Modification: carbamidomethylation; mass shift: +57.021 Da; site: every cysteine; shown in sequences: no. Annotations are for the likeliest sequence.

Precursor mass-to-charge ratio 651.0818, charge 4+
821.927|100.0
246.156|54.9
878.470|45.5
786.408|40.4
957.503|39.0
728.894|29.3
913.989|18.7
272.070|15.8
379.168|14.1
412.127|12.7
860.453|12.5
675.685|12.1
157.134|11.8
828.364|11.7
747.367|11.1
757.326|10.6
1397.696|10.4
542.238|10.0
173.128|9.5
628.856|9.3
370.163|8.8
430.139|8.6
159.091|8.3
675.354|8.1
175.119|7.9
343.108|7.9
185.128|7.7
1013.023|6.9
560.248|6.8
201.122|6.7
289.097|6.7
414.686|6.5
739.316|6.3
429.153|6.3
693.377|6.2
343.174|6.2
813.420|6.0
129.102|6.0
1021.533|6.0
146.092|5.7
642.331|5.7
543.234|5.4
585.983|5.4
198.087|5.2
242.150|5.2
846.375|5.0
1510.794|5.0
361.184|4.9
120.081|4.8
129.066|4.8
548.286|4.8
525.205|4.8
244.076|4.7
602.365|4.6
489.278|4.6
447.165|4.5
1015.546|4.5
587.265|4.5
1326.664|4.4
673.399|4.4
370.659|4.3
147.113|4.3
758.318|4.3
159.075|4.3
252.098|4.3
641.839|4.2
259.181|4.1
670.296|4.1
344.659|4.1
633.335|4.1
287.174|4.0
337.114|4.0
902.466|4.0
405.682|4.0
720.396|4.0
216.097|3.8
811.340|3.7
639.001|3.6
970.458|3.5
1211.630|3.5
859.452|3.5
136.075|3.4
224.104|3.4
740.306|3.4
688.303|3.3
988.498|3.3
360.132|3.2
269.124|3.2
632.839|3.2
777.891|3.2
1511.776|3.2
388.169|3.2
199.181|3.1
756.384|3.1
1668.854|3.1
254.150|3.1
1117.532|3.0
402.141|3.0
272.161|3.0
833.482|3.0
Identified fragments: 175.119 = y(1); 246.156 = y(2); 361.184 = y(3); 489.278 = y(4); 602.365 = y(5); 673.399 = y(6); 628.856 = y(11)^2; 693.377 = y(12)^2; 728.894 = y(13)^2; 786.408 = y(14)^2; 821.927 = y(15)^2; 548.286 = y(15)^3; 878.470 = y(16)^2; 585.983 = y(16)^3; 913.989 = y(17)^2; 957.503 = y(18)^2; 1021.533 = y(19)^2; 289.097 = b(2); 360.132 = b(3); 447.165 = b(4); 560.248 = b(5); 688.303 = b(6); 846.375 = b(8); 343.174 = y(3)-H2O; 777.891 = y(14)-NH3^2; 813.420 = y(15)-NH3^2; 1013.023 = y(19)-NH3^2; 272.070 = b(2)-NH3; 343.108 = b(3)-NH3; 429.153 = b(4)-H2O; 430.139 = b(4)-NH3; 542.238 = b(5)-H2O; 670.296 = b(6)-H2O; 757.326 = b(7)-H2O; 758.318 = b(7)-NH3; 828.364 = b(8)-H2O; 157.134 = int. AI-CO; 159.075 = int. AS; 173.128 = int. SL-CO; 185.128 = int. AI; 198.087 = int. QS-H2O; 201.122 = int. SL; 216.097 = int. QS; 242.150 = int. LQ; 254.150 = int. ASL-H2O; 272.161 = int. ASL
Top candidate: QCASLQSAIADAEQRGELALKDAR (almost certain, 99%)
Elemental formula: C106H181N35O39S; Intensity explained: 67%; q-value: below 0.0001; Order not shown by the fragments: Q1-C2, Q14-L18

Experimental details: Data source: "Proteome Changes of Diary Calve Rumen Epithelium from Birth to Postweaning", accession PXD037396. The sample was sourced from Bos taurus. Experimental condition: strain: Holstein; material: rumen epithelium. Proteins were cut into peptides with trypsin. Instrument: Q Exactive HF; fragmentation: HCD.